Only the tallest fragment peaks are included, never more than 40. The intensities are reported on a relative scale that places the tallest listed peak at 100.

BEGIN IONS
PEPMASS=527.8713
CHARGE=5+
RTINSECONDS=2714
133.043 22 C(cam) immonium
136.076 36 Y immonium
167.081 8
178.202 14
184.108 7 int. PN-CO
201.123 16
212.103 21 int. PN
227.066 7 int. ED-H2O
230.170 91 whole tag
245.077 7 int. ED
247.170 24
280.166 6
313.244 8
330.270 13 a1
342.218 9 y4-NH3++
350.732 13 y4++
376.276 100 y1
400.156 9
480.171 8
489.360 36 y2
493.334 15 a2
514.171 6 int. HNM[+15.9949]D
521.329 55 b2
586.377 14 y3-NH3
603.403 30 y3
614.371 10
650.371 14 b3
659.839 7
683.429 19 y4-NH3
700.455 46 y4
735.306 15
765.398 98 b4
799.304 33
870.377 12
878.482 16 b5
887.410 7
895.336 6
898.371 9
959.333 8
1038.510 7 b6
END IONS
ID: K[+229.1629]YEDIC[+57.0215]PSTHNM[+15.9949]DVPNIK[+229.1629]
Confidence: fairly high, 90%
Molecular formula: C108[13C]8H185N27[15N]2O36S2 | Share of listed intensity explained: 78% | Cleavages seen: 9 of 17 | Stretches of unproven order: K1-Y2, P7-V14

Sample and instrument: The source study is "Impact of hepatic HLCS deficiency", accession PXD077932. Sampled organism(s): Mus musculus. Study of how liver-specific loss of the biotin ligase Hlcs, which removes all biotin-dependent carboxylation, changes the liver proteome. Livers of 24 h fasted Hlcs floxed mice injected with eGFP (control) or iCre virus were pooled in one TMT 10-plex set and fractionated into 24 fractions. Digestion was done with trypsin. The instrument in this experiment was Orbitrap Fusion Lumos; ions were fragmented by HCD.